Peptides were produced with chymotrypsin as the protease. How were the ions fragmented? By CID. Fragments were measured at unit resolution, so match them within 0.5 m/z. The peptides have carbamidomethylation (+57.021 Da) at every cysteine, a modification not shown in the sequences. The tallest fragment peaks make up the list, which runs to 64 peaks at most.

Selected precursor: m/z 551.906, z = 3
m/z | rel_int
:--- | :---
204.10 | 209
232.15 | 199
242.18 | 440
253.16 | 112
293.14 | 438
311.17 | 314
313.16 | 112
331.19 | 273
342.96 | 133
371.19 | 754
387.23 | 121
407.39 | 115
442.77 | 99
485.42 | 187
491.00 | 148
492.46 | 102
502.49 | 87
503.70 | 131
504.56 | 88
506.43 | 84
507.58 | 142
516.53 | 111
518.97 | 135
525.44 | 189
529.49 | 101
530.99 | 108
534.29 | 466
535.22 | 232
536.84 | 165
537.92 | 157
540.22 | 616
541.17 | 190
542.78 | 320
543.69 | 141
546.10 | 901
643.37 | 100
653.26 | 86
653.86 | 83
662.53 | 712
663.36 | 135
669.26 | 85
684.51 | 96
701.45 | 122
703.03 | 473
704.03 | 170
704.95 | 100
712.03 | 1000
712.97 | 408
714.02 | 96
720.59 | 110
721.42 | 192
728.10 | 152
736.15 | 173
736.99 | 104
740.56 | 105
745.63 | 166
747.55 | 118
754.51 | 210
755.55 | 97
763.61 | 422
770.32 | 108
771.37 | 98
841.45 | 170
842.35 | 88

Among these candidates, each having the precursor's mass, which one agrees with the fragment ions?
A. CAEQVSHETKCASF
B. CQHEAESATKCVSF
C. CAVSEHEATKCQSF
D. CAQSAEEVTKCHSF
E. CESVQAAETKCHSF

C, i.e. CAVSEHEATKCQSF. Series b and y, matched ions: 7 for A, 8 for B, 16 for C, 6 for D and 4 for E.

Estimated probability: 0.99
Ions assigned: 253.16: y2; 669.26: y5; 770.32: y6; 841.45: y7; 662.53: y11^2; 712.03: y12^2; 747.55: y13^2; 232.15: b2; 331.19: b3; 342.96: b6^2; 407.39: b7^2; 442.77: b8^2; 701.45: b12^2; 313.16: b3-H2O; 204.10: a2; 546.10: p-H2O^3; 842.35: y7 M+1